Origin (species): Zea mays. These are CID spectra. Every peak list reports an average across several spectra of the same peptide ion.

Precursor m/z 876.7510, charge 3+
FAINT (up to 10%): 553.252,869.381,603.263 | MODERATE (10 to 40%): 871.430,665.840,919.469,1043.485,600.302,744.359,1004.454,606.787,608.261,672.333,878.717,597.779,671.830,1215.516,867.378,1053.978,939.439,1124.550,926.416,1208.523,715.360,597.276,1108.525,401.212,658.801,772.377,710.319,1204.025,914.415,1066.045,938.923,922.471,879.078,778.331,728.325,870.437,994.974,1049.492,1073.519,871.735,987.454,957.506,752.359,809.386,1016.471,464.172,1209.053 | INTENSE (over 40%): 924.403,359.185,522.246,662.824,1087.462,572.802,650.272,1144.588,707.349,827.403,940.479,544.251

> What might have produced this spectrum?
LVTDDPSVIDSSLAQYGDMVYPDK
Estimated confidence: 99%

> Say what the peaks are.
359.185: y3; 464.172: QYGD internal; 522.246: y4; 544.251: b5; 608.261: y10 2+; 710.319: b7-H2O; 728.325: b7; 752.359: y6; 778.331: y14-H2O 2+; 809.386: b8-H2O; 827.403: b8; 867.378: y7; 922.471: b9-H2O; 924.403: y8; 940.479: b9; 1087.462: y9; 1124.550: b11-H2O; 1208.523: y22 2+; 1215.516: y10

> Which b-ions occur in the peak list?
b5, b7, b8 and b9.

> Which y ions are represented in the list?
y3, y4, y6, y7, y8, y9, y10 and y22.

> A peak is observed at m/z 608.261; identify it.
The peak at m/z 608.261 is the ion y10 2+, which here means the last 10 residues (QYGDMVYPDK), charge 2+.